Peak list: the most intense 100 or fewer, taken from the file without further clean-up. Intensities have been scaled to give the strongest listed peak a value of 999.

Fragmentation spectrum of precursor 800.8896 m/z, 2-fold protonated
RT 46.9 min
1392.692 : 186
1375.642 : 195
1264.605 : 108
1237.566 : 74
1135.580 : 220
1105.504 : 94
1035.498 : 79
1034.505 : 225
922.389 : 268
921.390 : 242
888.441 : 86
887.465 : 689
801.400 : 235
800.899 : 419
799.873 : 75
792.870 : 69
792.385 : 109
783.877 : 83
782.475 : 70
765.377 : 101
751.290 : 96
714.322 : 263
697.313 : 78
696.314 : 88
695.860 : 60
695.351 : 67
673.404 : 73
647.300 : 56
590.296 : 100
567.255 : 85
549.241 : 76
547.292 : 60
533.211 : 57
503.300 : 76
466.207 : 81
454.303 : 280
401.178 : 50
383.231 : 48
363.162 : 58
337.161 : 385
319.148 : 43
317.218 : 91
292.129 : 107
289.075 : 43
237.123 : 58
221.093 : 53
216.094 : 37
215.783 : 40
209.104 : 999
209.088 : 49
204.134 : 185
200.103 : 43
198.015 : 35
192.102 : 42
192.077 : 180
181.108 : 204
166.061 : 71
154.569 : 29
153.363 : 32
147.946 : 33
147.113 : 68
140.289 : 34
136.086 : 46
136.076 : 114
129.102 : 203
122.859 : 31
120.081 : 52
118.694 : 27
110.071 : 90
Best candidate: AHQETFPALC[Carbamidomethyl]Q[Deamidated]LGK, firm, 99%
PTMs: carbamidomethylation on C10 and deamidation on Q11 | Protein: Retinoic acid receptor alpha (RARA, P10276) | Residues: 194-207 | Neutral mass: 1599.765 Da
Ions assigned: 110.071 (H immonium), 120.081 (F immonium), 129.102 (y1-18), 147.113 (y1), 181.108 (a2), 204.134 (y2), 209.104 (b2), 317.218 (y3), 319.148 (b3-18), 337.161 (b3), 466.207 (b4), 549.241 (b5-18), 567.255 (b5), 696.314 (b6-18), 697.313 (b6-18 13C), 714.322 (b6), 765.377 (y13(2+)), 792.385 (prec-17(2+)), 887.465 (y8), 1135.580 (y10), 1375.642 (y12-17), 1392.692 (y12)

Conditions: The sample derives from Homo sapiens. Digestion was done with trypsin. Fragmentation: HCD.